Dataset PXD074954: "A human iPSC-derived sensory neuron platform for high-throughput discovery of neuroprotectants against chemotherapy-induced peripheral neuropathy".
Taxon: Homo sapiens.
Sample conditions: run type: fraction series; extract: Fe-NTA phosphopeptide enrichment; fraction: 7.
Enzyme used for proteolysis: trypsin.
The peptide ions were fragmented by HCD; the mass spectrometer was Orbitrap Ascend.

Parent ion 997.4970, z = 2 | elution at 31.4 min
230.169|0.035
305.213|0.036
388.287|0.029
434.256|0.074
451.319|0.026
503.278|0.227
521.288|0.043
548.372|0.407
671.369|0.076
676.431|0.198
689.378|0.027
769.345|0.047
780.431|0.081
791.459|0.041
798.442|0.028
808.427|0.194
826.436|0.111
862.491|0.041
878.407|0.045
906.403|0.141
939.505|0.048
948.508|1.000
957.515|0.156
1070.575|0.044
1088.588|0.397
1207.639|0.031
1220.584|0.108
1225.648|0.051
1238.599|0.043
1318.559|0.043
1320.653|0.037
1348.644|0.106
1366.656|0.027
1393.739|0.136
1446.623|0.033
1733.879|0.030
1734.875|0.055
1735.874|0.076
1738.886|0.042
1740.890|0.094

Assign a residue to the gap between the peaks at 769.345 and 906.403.
A difference of 137.058 is observed; it matches histidine (H), residue mass 137.059.

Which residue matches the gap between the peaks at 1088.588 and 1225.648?
Observed difference: 137.060. Matching residue: histidine (H). Residue mass: 137.059.

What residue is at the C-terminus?
K, lysine.

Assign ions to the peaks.
precursor-H3PO4^2 at 948.508, y(2) at 548.372, y(8) at 1088.588, b(2)-H3PO4 at 503.278, y(4) at 676.431, b(5)-H3PO4 at 808.427, b(5) at 906.403, y(11) at 1393.739, b(9)-H3PO4 at 1220.584, b(11)-H3PO4 at 1348.644, b(4)-H3PO4 at 671.369, b(1) at 434.256, y(9) at 1225.648, b(4) at 769.345, a(5) at 878.407, y(8)-H2O at 1070.575, b(9) at 1318.559, y(6) at 862.491, y(5) at 791.459, cleaved tag at 305.213, b(11) at 1446.623, y(9)-H2O at 1207.639, y(1) at 451.319

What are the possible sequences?
(+304.21)-ES(+79.97)PAHPEADGAPK(+304.21) (firm, 99%)

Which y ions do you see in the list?
y1, y2, y4, y5, y6, y8, y9 and y11.

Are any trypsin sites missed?
Missed cleavages: none.

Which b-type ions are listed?
b1, b4, b5, b9 and b11.